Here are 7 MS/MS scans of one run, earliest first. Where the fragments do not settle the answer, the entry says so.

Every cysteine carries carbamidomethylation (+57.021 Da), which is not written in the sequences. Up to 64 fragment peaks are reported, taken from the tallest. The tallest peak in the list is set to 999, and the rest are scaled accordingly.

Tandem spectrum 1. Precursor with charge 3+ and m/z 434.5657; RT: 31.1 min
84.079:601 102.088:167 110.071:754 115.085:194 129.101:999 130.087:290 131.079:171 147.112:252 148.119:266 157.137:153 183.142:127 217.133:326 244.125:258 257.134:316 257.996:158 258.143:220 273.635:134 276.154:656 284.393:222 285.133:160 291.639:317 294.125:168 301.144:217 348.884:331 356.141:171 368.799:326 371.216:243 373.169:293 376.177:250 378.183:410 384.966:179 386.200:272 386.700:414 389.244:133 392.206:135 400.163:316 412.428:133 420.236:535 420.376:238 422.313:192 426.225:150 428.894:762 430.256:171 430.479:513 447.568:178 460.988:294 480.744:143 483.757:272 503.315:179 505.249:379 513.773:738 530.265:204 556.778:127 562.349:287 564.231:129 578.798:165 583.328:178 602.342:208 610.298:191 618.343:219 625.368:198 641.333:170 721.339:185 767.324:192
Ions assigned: y1 = 147.112; y2 = 276.154; y5 = 618.343; b2 = 285.133; b3 = 400.163; b6++ = 392.206; b8++ = 513.773; y1-H2O = 129.101; y1-NH3 = 130.087; y2-H2O = 258.143; y3-H2O = 373.169; immonium K-NH3 = 84.079; immonium H = 110.071
Rank 1: HFDLK(carb)VKDEK (weak, 60%) or HFDLKVK(carb)DEK (very weak, 25%)
The fragments leave the site open.

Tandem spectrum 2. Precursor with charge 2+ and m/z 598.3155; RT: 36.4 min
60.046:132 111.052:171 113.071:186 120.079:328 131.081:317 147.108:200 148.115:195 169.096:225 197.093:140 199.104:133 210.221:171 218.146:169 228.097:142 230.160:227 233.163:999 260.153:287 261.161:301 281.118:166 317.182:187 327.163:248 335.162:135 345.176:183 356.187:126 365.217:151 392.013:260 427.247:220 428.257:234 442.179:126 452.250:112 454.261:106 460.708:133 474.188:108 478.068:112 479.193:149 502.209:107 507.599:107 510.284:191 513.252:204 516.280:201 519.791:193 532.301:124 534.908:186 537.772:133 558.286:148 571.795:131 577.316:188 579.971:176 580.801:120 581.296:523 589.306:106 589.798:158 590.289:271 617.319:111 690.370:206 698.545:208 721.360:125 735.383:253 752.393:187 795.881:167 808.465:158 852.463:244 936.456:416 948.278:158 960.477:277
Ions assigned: y2 = 218.146; y3 = 365.217; y4 = 452.250; y5 = 581.296; y6 = 752.393; b4 = 345.176; y9-H2O++ = 510.284; b3-H2O = 228.097; b4-H2O = 327.163; b9-H2O = 960.477; a2 = 131.081; a4 = 317.182; prec-H2O++ = 589.306; prec-NH3++ = 589.798; immonium F = 120.079
Rank 1: ASSVVK(carb)ESFAK (strong, 90%)
Modified residues: carbamylation on K6
Monoisotopic mass: 1194.6245 Da
Backbone bonds with an ion: 6 of 10
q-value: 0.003

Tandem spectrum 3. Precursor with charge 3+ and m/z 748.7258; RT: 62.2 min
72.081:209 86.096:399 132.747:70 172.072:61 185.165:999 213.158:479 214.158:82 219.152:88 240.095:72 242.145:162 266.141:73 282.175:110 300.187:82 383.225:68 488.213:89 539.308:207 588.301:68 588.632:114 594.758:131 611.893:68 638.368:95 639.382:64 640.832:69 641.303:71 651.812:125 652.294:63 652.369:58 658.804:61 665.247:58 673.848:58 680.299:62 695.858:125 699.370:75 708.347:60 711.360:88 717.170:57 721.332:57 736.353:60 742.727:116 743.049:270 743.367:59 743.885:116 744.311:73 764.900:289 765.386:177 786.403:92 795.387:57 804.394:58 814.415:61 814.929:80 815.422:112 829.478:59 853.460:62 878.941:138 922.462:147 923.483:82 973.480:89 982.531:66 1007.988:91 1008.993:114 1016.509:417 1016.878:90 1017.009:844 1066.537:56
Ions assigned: y5 = 539.308; y6 = 638.368; y8 = 853.460; y12++ = 651.812; y13++ = 708.347; y14++ = 764.900; y15++ = 814.415; y16++ = 878.941; y17++ = 922.462; y19++ = 1016.509; b2 = 213.158; b3 = 300.187; b8 = 829.478; y11-NH3++ = 594.758; y19-NH3++ = 1007.988; b3-H2O = 282.175; b4-H2O = 383.225; a2 = 185.165; prec-H2O+++ = 742.727; prec-NH3+++ = 743.049; int(PNSE(na)NT) = 665.247; immonium V = 72.081; immonium L/I = 86.096; y19++ M+1 = 1017.009
Rank 1: LVSTSEVILPNSENTVGGHLR with a sodium ion in place of a proton (+21.982 Da); the site is not settled (strong, 90%)

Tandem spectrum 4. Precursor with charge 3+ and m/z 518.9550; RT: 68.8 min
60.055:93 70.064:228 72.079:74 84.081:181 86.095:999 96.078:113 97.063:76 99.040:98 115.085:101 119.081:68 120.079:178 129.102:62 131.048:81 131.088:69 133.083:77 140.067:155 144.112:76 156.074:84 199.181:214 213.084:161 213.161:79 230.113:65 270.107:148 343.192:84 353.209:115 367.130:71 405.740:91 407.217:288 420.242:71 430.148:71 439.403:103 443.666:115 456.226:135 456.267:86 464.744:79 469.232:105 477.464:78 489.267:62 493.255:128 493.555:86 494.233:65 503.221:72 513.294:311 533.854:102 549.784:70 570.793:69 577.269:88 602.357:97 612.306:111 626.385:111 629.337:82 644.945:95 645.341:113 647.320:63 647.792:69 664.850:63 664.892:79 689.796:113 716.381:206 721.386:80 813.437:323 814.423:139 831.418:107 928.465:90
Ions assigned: -
Rank 1: not identified

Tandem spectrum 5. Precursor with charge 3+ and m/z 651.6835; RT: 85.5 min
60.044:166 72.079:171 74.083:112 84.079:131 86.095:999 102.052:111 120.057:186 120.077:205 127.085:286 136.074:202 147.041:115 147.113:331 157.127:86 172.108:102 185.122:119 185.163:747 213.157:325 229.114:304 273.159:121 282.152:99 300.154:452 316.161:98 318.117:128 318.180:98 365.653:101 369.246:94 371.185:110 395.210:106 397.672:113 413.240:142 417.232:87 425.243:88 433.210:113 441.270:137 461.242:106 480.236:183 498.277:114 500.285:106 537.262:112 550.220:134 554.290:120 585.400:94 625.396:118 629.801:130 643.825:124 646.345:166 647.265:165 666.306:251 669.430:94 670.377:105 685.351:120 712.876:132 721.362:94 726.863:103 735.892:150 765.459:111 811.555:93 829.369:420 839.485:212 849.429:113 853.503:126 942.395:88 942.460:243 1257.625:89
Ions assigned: y1 = 147.113; y4 = 480.236; y5 = 537.262; y6 = 666.306; y7 = 829.369; y8 = 942.460; y11 = 1257.625; y13++ = 721.362; b2 = 213.157; b4 = 441.270; b6 = 625.396; b8-H2O = 765.459; a2 = 185.163; int(DLA) = 300.154; int(SGK(carb)) = 316.161; int(LALA) = 369.246; int(DLAL) = 413.240; immonium S = 60.044; immonium V = 72.079; immonium K-NH3 = 84.079; immonium L/I = 86.095; immonium Y = 136.074
Rank 1: LVDLALASGK(carb)IYEGEGFK (strong, 90%)
Modified residues: carbamylation on K10
Monoisotopic mass: 1952.0255 Da
Backbone bonds with an ion: 11 of 17
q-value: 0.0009

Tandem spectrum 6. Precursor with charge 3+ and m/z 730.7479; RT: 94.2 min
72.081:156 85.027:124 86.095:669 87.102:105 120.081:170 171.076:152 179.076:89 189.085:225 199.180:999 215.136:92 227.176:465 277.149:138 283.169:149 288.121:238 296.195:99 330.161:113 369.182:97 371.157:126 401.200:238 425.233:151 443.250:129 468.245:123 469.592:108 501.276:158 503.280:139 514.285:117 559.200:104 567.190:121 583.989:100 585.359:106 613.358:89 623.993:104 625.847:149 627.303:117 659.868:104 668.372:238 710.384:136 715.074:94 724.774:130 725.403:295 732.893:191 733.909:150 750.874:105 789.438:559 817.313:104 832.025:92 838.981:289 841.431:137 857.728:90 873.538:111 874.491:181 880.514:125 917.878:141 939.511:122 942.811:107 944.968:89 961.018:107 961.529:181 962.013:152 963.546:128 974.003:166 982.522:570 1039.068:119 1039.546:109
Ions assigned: -
Rank 1: no reliable match

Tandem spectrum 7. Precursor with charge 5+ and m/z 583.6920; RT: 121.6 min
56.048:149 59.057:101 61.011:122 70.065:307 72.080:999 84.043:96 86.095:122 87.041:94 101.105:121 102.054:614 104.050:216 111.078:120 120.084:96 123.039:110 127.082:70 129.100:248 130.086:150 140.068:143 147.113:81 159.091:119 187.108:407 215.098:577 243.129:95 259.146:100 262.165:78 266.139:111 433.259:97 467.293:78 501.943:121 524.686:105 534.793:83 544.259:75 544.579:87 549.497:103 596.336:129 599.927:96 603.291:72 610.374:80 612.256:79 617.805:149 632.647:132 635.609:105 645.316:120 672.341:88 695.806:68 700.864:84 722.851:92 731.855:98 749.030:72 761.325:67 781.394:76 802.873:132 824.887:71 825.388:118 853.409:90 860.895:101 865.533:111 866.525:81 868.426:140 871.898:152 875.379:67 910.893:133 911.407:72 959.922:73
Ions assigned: -
Rank 1: no reliable match

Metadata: The analysed material came from Morus alba. Lyophilized cells washed, phenol protein extraction, methanol/ammonium acetate precipitation, trypsin digestion, C18 cleanup; Agilent 1290 UHPLC with AdvanceBio Peptide mapping column, 3-40% ACN gradient, 6550 iFunnel Q-TOF, Auto MS/MS top 20, label-free. Experimental condition: material: suspension culture cells; extract: total protein, phenol extraction, tryptic digest. The peptides come from proteins digested with trypsin. The instrument in this experiment was 6550 iFunnel Q-TOF LC/MS; ions were fragmented by CID.